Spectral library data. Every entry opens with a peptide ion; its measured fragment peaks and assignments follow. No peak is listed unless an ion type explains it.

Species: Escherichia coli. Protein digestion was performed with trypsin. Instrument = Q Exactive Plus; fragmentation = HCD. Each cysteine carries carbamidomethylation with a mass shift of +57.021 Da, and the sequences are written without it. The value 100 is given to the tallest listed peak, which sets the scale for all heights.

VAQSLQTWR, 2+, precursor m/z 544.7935
84.045	19	imm. Q-NH3
86.097	100	imm. L/I
101.071	28	imm. Q
143.118	19	a2
158.092	3	y1-NH3
171.113	16	b2
175.119	20	y1
299.171	10	b3
311.171	4	int QSL-H2O
329.181	3	int QSL
361.198	4	y2
386.204	2	b4
450.738	21	y7-H2O++
462.244	13	y3
536.278	3	prec-NH3++
590.310	13	y4
703.382	8	y5
772.401	2	y6-H2O
790.419	26	y6
918.475	4	y7
989.516	3	y8
Assignment confidence: secure

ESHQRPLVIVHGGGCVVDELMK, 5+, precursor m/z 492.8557
217.082	9	b2
278.153	26	y2
310.649	2	b5-H2O++
336.129	6	b3-H2O
344.145	6	int VDE
354.143	2	b3
358.160	28	int DEL
391.239	14	y3
415.717	2	b7-H2O++
465.248	2	b8-H2O++
502.274	3	y4-H2O
520.283	11	y4
521.793	3	b9-H2O++
522.277	2	b9-NH3++
543.276	21	b15+++
571.321	10	b10-H2O++
580.333	5	b10++
608.324	3	y17+++
617.289	2	y5-H2O
635.306	100	y5
648.861	3	b11++
716.358	2	y6-H2O
725.390	6	b14-H2O++
734.379	34	y6
805.406	2	b15-H2O++
805.896	2	b15-NH3++
814.403	15	b15++
1141.644	2	b10-H2O
1159.662	7	b10
Assignment confidence: secure

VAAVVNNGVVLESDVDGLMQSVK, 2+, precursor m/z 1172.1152
171.111	23	b2
242.149	64	b3
313.222	42	a4
333.212	12	y3
341.218	78	b4
385.184	10	int VNNG
412.293	5	a5
440.287	12	b5
461.272	11	y4
592.314	40	y5
651.340	7	b7-NH3
668.370	7	b7
708.371	21	b8-NH3
725.396	7	b8
762.417	59	y7
807.436	41	b9-NH3
824.462	21	b9
877.445	25	y8
976.512	24	y9
1091.541	10	y10
1178.568	44	y11
1307.614	63	y12
1420.697	81	y13
1519.764	100	y14
1675.843	31	y16
Assignment confidence: secure

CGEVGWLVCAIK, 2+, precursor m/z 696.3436
102.055	8	imm. E
129.102	10	y1-H2O
130.087	6	y1-NH3
133.043	15	a1
147.113	14	y1
159.078	1	int GE-CO
159.092	6	imm. W
187.072	3	int GE
190.065	6	a2
201.124	5	int EV-CO
211.107	1	int EV-H2O
218.059	39	b2
229.118	4	int EV
232.074	1	int CA
244.109	1	int GW
260.108	1	int VC
260.196	4	y2
286.139	4	int GEV
319.107	6	a3
329.092	7	b3-H2O
331.143	3	int VCA
331.234	5	y3
345.159	3	int CAI
347.102	100	b3
357.192	4	int GWL
373.192	1	int LVC
418.176	8	a4
428.159	4	b4-H2O
444.226	5	int LVCA
446.170	9	b4
456.259	3	int VGWL
491.264	24	y4
503.194	4	b5
590.332	17	y5
661.277	1	a6
687.332	6	prec-H2O++
689.267	4	b6
703.417	21	y6
802.349	2	b7
889.496	19	y7
946.517	74	y8
1045.584	29	y9
1174.634	7	y10
Assignment confidence: secure

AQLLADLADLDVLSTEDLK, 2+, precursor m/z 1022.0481
147.112	5	y1
183.076	22	b2-NH3
185.128	4	int LA
199.180	9	int LL-CO
200.103	100	b2
227.175	12	int LL
242.149	4	int QL
260.196	9	y2
285.190	2	a3
296.160	4	b3-NH3
298.212	7	int LLA
300.155	12	int LAD
313.186	99	b3
328.187	2	int LDV
355.233	5	int QLL
371.191	5	int ADLA
375.224	8	y3
398.275	9	a4
409.244	12	b4-NH3
413.239	15	int LLAD
426.270	21	b4
433.154	3	int STED
443.216	2	int DLDV
469.313	6	a5
480.278	3	b5-NH3
497.307	14	b5
504.266	8	y4
594.323	8	b6-H2O
595.310	6	b6-NH3
605.313	14	y5
612.334	20	b6
692.345	42	y6
697.425	4	a7
707.412	3	b7-H2O
708.393	4	b7-NH3
725.419	13	b7
778.443	2	b8-H2O
796.454	8	b8
805.428	26	y7
904.496	20	y8
911.482	7	b9
1019.523	30	y9
1024.567	4	b10
1132.608	23	y10
1139.590	3	b11
1247.634	57	y11
1300.665	2	y12-H2O
1318.671	75	y12
1431.756	29	y13
1529.759	3	y14-NH3
1546.780	46	y14
1599.801	3	y15-H2O
1617.819	55	y15
1730.900	21	y16
1843.992	6	y17
Assignment confidence: secure